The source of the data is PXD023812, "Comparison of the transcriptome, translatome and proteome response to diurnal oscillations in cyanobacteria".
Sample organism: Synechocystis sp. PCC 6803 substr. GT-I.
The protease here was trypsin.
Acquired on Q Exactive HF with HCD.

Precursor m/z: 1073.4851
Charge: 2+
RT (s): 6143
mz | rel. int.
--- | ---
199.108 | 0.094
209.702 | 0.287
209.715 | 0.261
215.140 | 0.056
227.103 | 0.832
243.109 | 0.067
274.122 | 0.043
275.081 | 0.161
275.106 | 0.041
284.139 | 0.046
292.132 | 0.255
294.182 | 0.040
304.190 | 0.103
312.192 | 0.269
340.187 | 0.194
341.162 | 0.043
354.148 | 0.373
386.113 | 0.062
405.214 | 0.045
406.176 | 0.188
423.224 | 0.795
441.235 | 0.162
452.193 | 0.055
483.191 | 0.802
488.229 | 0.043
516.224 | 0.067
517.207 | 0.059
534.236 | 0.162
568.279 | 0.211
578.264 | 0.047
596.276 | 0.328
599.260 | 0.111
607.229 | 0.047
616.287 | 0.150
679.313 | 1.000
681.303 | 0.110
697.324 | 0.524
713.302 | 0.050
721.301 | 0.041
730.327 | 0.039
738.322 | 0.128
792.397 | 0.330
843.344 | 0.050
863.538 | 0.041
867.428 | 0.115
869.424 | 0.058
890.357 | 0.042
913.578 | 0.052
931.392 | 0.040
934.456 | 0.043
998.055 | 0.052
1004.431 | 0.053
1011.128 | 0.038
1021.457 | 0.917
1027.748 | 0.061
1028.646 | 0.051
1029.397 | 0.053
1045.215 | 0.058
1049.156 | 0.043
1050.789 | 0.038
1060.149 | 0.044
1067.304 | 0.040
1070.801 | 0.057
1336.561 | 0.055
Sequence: C[Pyro-carbamidomethyl]LPEITLGEEPWGFQNC[Carbamidomethyl]L
How sure: moderate
Measured neutral mass: 2144.956 Da
Labelled peaks: b6-H2O (679.31), y8 (1021.46), internal PE (227.10), b4 (483.19), b6 (697.32), b3 (354.15), b7-H2O (792.40), b5 (596.28), y2 (292.13), a5 (568.28), internal LPE (340.19), y3 (406.18), internal PEIT (441.24), y4 (534.24), internal NC[Carbamidomethyl] (275.08), internal PWGFQ (616.29), y6 (738.32), b8 (867.43), y5 (681.30), internal PE-CO (199.11), y4-H2O (516.22), internal QN (243.11), y4-NH3 (517.21), internal IT (215.14), y11 (1336.56), y8-NH3 (1004.43), b5-H2O (578.26), internal PW (284.14), internal PWGF (488.23), internal PWG (341.16), y2-H2O (274.12), y6-NH3 (721.30), internal PWGFQN (730.33)